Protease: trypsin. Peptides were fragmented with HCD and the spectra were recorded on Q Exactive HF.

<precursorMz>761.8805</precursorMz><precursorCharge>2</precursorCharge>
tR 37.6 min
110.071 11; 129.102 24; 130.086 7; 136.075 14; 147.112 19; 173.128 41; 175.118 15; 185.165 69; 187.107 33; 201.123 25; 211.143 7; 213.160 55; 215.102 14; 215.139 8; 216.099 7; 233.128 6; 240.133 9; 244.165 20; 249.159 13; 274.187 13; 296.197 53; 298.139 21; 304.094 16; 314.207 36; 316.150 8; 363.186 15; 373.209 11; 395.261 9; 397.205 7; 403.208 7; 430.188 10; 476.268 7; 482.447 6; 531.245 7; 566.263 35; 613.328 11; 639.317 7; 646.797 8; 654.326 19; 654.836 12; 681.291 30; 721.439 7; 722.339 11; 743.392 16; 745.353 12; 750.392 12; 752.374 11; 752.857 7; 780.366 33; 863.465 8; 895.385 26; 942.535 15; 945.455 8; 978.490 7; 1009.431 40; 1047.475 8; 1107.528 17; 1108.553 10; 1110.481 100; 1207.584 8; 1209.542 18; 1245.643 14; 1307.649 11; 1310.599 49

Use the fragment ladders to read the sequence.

The neutral mass is 1521.746 Da for the 2+ precursor at m/z 761.8805.

y ladder, starting at 19.018 for water plus a proton, read from the C-terminus:
y1 175.118: +156.100 = R
y3 403.208: +228.090 = possibly M + P, or N + N
y4 566.263: +163.055 = Y
y5 681.291: +115.028 = D
y6 780.366: +99.075 = V
y7 895.385: +115.019 = D
y8 1009.431: +114.046 = N
y9 1110.481: +101.050 = T
y10 1209.542: +99.061 = V
y11 1310.599: +101.057 = T
Going from the last y ion to the whole peptide (MH+): 212.15 = possibly L/I + V

Beginning at a proton (1.007), read the b ions from the N-terminus:
b2 213.160: +212.153 = possibly L/I + V
b3 314.207: +101.047 = T
b? 743.392: +429.185 = a stretch that the mass alone does not identify

Sequence with mass gaps: <gap 212.153>TVTNDVDY<gap 228.090>R.

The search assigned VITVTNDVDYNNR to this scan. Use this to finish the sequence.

VI weighs 212.152, for the gap of 212.153.
NN weighs 228.086, for the gap of 228.090.
Its calculated mass is 1521.742 Da, and the precursor gives 1521.746.

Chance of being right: 99%
Fragment assignments:
136.075  immonium Y
173.128  int TV-CO
175.118  y(1)
185.165  a(2)
187.107  int DV-CO
201.123  int TV
213.160  b(2)
215.102  int DV
215.139  int IT
216.099  int TN
296.197  b(3)-H2O
314.207  b(3)
395.261  b(4)-H2O
403.208  y(3)
566.263  y(4)
646.797  y(11)-H2O²⁺
681.291  y(5)
743.392  b(7)
780.366  y(6)
895.385  y(7)
1009.431  y(8)
1110.481  y(9)
1209.542  y(10)
1310.599  y(11)